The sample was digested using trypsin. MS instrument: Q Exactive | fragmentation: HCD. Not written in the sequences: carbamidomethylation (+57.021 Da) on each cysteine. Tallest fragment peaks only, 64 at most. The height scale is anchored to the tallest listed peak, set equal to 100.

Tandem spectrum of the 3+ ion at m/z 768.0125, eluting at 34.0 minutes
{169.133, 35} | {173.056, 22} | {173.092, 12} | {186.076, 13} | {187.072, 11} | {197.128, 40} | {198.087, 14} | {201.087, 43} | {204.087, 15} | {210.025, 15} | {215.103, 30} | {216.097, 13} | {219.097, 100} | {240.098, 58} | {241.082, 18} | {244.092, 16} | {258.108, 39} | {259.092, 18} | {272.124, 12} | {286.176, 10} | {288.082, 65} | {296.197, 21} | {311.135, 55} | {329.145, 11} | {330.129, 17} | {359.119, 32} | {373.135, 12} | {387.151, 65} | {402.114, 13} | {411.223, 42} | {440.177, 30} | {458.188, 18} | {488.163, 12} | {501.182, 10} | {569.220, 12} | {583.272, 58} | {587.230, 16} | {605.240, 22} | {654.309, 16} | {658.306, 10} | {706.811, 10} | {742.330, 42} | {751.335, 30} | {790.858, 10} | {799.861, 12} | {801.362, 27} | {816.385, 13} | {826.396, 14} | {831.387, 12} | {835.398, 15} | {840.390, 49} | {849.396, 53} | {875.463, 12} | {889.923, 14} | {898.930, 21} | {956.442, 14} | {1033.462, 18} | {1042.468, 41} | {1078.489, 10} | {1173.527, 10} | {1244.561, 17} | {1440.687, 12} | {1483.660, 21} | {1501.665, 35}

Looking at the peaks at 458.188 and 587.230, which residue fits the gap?
The spacing of 129.042 matches glutamate (E), whose residue mass is 129.043.

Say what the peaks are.
y(2)+ (219.10) | int VN(+0.98)GD (387.15) | int N(+0.98)GD (288.08) | b(2)-H2O+ (240.10) | int PVVN(+0.98)GD (583.27) | b(3)-H2O+ (311.14) | b(15)++ (849.40) | b(15)-H2O++ (840.39) | y(2)-H2O+ (201.09) | int PVVN(+0.98) (411.22) | b(13)-H2O++ (742.33) | b(19)++ (1042.47) | int PV (197.13) | b(2)+ (258.11) | int PV-CO (169.13) | b(13)+ (1501.67) | int N(+0.98)GDA (359.12) | int VN(+0.98) (215.10) | b(4)-H2O+ (440.18) | b(13)++ (751.34) | y(8)+ (801.36) | int N(+0.98)G (173.06) | y(6)+ (605.24) | int PVV (296.20) | b(13)-H2O+ (1483.66) | b(16)++ (898.93) | b(2)-NH3+ (241.08) | int EE (259.09) | b(4)+ (458.19) | b(19)-H2O++ (1033.46) | int AEE (330.13) | int GDA (244.09) | b(5)+ (587.23) | b(17)++ (956.44) | b(16)-H2O++ (889.92) | y(4)-H2O+ (373.14) | b(5)-H2O+ (569.22) | b(14)++ (799.86) | int EAA (272.12) | y(5)-H2O+ (488.16) | b(3)+ (329.15) | int DA (187.07) | b(14)-H2O++ (790.86) | b(12)-H2O++ (706.81)

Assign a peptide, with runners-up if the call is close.
EQAEEEKKEEEAAPVVN(+0.98)GDAE
P(correct): 0.98